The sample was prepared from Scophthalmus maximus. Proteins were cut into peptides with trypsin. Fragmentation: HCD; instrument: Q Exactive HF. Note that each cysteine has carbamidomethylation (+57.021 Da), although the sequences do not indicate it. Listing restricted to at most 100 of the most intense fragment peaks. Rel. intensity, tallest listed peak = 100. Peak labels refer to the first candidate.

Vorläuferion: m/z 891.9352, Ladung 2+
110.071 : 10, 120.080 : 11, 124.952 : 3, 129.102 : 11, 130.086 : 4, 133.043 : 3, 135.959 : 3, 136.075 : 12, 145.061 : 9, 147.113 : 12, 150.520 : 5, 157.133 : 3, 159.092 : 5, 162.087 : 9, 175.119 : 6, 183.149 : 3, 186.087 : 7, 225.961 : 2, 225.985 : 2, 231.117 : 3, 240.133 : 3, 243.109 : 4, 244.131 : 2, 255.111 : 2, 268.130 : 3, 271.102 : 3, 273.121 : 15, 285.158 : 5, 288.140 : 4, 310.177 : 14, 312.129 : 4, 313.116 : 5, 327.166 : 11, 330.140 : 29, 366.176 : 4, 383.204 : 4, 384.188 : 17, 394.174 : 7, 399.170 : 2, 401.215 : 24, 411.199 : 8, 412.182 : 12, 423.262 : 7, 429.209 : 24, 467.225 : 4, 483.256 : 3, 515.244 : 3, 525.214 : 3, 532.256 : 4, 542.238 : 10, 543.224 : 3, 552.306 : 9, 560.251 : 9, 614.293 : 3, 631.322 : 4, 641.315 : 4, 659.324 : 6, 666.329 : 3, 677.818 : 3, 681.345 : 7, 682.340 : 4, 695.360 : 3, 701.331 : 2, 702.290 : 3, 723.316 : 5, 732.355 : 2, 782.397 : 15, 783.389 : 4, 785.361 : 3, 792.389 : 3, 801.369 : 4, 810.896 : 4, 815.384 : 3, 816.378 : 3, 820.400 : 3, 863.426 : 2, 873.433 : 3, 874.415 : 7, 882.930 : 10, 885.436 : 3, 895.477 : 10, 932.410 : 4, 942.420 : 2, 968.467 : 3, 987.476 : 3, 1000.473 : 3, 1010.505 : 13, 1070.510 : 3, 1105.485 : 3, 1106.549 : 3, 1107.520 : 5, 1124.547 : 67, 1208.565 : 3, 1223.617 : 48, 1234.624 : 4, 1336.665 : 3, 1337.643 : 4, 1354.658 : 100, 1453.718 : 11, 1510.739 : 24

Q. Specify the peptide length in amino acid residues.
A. Length: 16 residues.

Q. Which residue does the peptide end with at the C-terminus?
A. Lysine, symbol K.

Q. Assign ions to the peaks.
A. 147.11 is y1, 310.18 is y2, 423.26 is y3, 552.31 is y4, 681.35 is y5, 782.40 is y6, 895.48 is y7, 1010.51 is y8, 1124.55 is y9, 1223.62 is y10, 1354.66 is y11, 1453.72 is y12, 1510.74 is y13, 145.06 is b2, 273.12 is b3, 330.14 is b4, 429.21 is b5, 560.25 is b6, 659.32 is b7, 129.10 is y1-18, 130.09 is y1-17, 1106.55 is y9-18, 1107.52 is y9-17, 1337.64 is y11-17, 810.90 is y14-18^2, 255.11 is b3-18, 312.13 is b4-18, 313.12 is b4-17, 411.20 is b5-18, 412.18 is b5-17, 542.24 is b6-18, 543.22 is b6-17, 641.32 is b7-18, 401.22 is a5, 532.26 is a6, 631.32 is a7, 882.93 is precursor-18^2, 186.09 is int(GQ), 231.12 is int(VM), 243.11 is int(GQG), 285.16 is int(QGV), 288.14 is int(GVM), 136.08 is immonium Y

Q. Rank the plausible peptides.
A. SGQGVMVNDLTEELYK
Posterior probability: 0.99

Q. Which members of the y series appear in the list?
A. y1, y2, y3, y4, y5, y6, y7, y8, y9, y10, y11, y12 and y13.

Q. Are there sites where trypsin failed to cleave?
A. Missed sites: 0.

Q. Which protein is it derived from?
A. Uncharacterized protein (F2P81_021490, A0A6A4RXC6), residues 185 to 200; number of other genes with the same peptide: 2.

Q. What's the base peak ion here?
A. The signal at m/z 1354.658 is annotated y11: the last 11 residues (MVNDLTEELYK), charge 1+.